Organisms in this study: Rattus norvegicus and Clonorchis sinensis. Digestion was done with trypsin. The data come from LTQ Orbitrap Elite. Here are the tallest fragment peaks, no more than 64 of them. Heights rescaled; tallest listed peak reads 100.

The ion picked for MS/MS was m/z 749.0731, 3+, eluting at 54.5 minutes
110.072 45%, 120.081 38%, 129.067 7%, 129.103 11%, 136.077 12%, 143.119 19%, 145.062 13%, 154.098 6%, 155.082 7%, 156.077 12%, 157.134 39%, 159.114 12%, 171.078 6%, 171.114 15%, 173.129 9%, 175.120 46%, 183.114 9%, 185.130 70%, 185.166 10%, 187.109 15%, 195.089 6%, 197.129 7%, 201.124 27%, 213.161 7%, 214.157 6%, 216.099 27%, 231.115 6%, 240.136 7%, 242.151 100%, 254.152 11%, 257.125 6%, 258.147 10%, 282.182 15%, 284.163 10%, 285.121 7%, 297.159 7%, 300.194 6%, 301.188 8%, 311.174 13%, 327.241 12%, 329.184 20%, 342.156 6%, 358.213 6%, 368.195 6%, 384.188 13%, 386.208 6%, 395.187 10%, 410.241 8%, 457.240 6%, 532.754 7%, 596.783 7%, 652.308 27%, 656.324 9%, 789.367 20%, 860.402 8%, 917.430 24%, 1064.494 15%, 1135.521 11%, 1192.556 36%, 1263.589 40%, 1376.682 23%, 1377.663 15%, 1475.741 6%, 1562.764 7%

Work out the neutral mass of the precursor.
Evaluating 3 × (m/z − 1.00728) gives 2244.197 Da.

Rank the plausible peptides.
LAGLSGALSVIAGAFGAHGFSADR (0.98)

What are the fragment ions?
y1 +R at 175.120 | y6 at 652.308 | y7 +H at 789.367 | y7(2+) at 395.187 | y8 +A at 860.402 | y9 +G at 917.430 | y10 +F at 1064.494 | y10(2+) at 532.754 | y11 +A at 1135.521 | y12 +G at 1192.556 | y12(2+) at 596.783 | y13 +A at 1263.589 | y14 +I at 1376.682 | y15 +V at 1475.741 | y16 +S at 1562.764 | b2 +LA at 185.130 | b3 +G at 242.151 | y4-NH3(2+) at 216.099 | a2 at 157.134 | a3 at 214.157 | int(AG) at 129.067 | int(GL-CO) at 143.119 | int(SG) at 145.062 | int(SV-CO) at 159.114 | int(GL) at 171.114 | int(LS-CO) at 173.129 | int(LS-H2O) at 183.114 | int(VI-CO) at 185.166 | int(SV) at 187.109 | int(HG) at 195.089 | int(LS) at 201.124 | int(VI) at 213.161 | int(GLS-H2O) at 240.136 | int(GLS) at 258.147 | int(LSV-H2O) at 282.182 | int(LSV) at 300.194 | int(AGLS) at 329.184 | int(HGF) at 342.156 | Imm-H at 110.072 | Imm-F at 120.081